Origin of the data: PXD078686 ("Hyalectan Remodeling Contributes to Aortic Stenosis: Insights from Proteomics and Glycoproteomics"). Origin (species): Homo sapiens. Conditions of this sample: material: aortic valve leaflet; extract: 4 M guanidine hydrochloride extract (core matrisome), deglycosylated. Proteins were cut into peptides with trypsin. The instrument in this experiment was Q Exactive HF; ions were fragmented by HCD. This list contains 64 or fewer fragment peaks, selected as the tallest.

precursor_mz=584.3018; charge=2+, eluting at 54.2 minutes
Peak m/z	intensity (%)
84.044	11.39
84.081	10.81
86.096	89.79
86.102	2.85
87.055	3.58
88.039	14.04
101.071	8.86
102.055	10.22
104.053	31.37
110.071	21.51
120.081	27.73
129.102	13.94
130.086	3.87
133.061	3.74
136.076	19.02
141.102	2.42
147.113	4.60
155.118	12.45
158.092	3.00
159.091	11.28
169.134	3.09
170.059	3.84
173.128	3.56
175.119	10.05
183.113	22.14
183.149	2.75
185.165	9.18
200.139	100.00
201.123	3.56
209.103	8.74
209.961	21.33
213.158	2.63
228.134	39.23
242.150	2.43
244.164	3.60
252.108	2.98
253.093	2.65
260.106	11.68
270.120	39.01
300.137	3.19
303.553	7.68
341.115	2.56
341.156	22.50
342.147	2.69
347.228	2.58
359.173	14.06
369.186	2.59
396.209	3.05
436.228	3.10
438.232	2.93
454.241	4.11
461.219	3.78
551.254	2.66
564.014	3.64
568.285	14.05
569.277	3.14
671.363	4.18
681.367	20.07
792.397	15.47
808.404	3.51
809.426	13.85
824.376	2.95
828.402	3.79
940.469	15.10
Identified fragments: 133.061 = y1 +N; 270.120 = y2 +H; 341.156 = y3 +A; 454.241 = y4 +L; 568.285 = y5 +N; 681.367 = y6 +L; 809.426 = y7 +Q; 940.469 = y8 +M; 228.134 = b2 +NL; 359.173 = b3 +M; 252.108 = y2-H2O; 253.093 = y2-NH3; 436.228 = y4-H2O; 551.254 = y5-NH3; 792.397 = y7-NH3; 342.147 = b3-NH3; 87.055 = a1; 200.139 = a2; 209.103 = int(AH); 242.150 = int(QL); 260.106 = int(MQ); 84.044 = immonium Q-NH3; 86.096 = immonium L/I; 101.071 = immonium Q; 104.053 = immonium M; 110.071 = immonium H
Interpretation: NLMQLNLAHN
Posterior probability: 0.99
Modifications: none
Elemental formula: C49H82N16O15S
Calculated monoisotopic mass: 1166.5866 Da
Matched intensity: 65%
Cleavages seen: 8 of 9
Protein: Prolargin (PRELP, P51888)
Protein positions: 222-231
Precursor neutral mass: 1166.589 Da
Stretches of unproven order: N1-L2